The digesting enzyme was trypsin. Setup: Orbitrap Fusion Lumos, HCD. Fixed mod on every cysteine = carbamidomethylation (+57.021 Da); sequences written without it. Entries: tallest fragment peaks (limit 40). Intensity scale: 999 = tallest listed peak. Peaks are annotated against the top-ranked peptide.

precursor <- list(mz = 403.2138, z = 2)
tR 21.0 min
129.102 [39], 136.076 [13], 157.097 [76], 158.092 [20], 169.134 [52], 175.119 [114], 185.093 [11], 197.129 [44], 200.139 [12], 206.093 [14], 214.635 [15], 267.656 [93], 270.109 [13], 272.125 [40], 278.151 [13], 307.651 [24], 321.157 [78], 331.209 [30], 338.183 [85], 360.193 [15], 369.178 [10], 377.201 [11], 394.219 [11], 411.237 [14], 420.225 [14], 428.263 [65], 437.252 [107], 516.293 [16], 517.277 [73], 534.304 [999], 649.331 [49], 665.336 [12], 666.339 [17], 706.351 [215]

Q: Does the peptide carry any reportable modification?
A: No, there is none to report.

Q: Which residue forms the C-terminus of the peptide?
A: Arginine, symbol R.

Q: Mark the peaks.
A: 534.304 = y_4; 706.351 = y_6; 175.119 = y_1; 437.252 = y_3; 267.656 = y_4++; 338.183 = y_2; 321.157 = y_2-NH3; 157.097 = b_2; 517.277 = y_4-NH3; 169.134 = int PV-CO; 649.331 = y_5; 197.129 = int PV; 272.125 = b_3; 129.102 = a_2; 158.092 = y_1-NH3; 516.293 = y_4-H2O; 360.193 = int PVY; 420.225 = y_3-NH3; 270.109 = int GDP; 136.076 = Imm-Y; 369.178 = b_4

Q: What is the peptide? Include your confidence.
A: VGDPVYR [0.99]
Looks chimeric with: KGHAVGDIPGVR (3+, m/z 402.56): 331.209 = y_3; 394.219 = b_4; 428.263 = y_4; 665.336 = b_7